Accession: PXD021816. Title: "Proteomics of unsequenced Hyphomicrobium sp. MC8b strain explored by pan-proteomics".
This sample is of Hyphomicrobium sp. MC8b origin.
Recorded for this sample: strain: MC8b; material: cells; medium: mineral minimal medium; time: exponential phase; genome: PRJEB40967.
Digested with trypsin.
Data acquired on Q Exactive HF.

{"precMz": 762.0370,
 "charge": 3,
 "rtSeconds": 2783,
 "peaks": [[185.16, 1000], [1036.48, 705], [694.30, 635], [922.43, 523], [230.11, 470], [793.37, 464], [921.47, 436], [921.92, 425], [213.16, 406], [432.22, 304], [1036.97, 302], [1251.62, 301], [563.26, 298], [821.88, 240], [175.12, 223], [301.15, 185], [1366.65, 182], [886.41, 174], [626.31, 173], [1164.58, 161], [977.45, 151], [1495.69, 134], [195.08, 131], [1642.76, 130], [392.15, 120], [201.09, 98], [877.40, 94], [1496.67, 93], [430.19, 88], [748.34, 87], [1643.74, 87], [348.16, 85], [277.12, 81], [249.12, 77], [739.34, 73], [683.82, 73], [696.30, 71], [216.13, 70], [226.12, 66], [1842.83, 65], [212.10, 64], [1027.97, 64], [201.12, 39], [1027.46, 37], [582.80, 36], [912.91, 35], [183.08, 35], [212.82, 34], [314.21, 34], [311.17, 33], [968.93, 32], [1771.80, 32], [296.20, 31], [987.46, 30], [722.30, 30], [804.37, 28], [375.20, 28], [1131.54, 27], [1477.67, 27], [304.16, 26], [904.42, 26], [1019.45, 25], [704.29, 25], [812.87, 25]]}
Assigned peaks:
175.12	y1 +R
304.16	y2 +E
375.20	y3 +A
432.22	y4 +G
563.26	y5 +M
694.30	y6 +M
793.37	y7 +V
921.47	y8 +K
1036.48	y9 +D
1164.58	y10 +K
582.80	y10 2+
1251.62	y11 +S
626.31	y11 2+
1366.65	y12 +D
683.82	y12 2+
1495.69	y13 +E
748.34	y13 2+
1642.76	y14 +F
821.88	y14 2+
1771.80	y15 +E
886.41	y15 2+
1842.83	y16 +A
921.92	y16 2+
213.16	b2 +LV
314.21	b3 +T
1019.45	y9-NH3
1477.67	y13-H2O
739.34	y13-H2O 2+
812.87	y14-H2O 2+
877.40	y15-H2O 2+
912.91	y16-H2O 2+
977.45	y17-NH3 2+
1027.46	y18-H2O 2+
1027.97	y18-NH3 2+
296.20	b3-H2O
185.16	a2
183.08	internal-AE-H2O
201.09	internal-AE
201.12	internal-VT
212.10	internal-TQ-H2O
216.13	internal-SK
230.11	internal-TQ
249.12	internal-EF-CO
277.12	internal-EF
301.15	internal-TQA
348.16	internal-AEF
392.15	internal-FED
430.19	internal-TQAE
Proposed peptide: LVTQAEFEDSKDKVMMGAER (0.99)
Modifications: none | Formula: C96H158N26O34S2 | Matched intensity: 85% | Measured neutral mass: 2283.089 Da